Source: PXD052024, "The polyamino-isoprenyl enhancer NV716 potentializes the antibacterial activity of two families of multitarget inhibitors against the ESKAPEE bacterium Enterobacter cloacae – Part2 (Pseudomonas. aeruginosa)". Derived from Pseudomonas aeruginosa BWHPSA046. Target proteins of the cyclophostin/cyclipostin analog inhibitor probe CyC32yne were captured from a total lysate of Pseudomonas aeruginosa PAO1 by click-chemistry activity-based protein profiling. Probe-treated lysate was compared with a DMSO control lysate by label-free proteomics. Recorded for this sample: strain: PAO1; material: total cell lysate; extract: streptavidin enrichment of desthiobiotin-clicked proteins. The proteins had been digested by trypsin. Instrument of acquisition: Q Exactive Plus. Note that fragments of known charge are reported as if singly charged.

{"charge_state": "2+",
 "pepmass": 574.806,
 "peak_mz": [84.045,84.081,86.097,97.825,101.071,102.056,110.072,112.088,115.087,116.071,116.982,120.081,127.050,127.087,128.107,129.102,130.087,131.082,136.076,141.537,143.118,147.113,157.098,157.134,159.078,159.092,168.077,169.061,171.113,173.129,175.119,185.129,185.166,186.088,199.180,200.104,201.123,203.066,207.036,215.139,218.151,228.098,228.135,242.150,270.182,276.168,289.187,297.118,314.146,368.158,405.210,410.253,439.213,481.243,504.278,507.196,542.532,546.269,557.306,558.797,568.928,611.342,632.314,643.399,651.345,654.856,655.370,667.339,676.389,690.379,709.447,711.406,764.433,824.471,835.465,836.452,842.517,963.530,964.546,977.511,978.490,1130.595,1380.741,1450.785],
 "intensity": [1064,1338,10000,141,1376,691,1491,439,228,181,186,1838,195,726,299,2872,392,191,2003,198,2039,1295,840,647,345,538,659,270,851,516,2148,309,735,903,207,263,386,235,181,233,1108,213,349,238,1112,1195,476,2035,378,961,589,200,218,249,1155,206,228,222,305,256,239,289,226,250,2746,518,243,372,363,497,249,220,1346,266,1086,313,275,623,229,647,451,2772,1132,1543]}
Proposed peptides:
#1 QGQALFVETR (0.99)
Mods: none
Formula: C50H81N15O16
Monoisotopic mass: 1147.5986 Da
Bond coverage: 8 of 9
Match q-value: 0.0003
Measured neutral mass: 1147.597 Da
Peaks accounted for:
ion	m/z
imm. E-H2O	84.045
imm. L/I	86.097
a1	101.071
imm. E	102.056
imm. R-NH3	112.088
imm. F	120.081
internal AL-CO	157.134
b2-H2O	168.077
b2-NH3	169.061
y1	175.119
internal AL	185.129
b2	186.088
internal QA	200.104
y2	276.168
b3-NH3	297.118
b3	314.146
b4-NH3	368.158
y3	405.210
b5-NH3	481.243
y4	504.278
y5	651.345
y6	764.433
y7	835.465
y8	963.530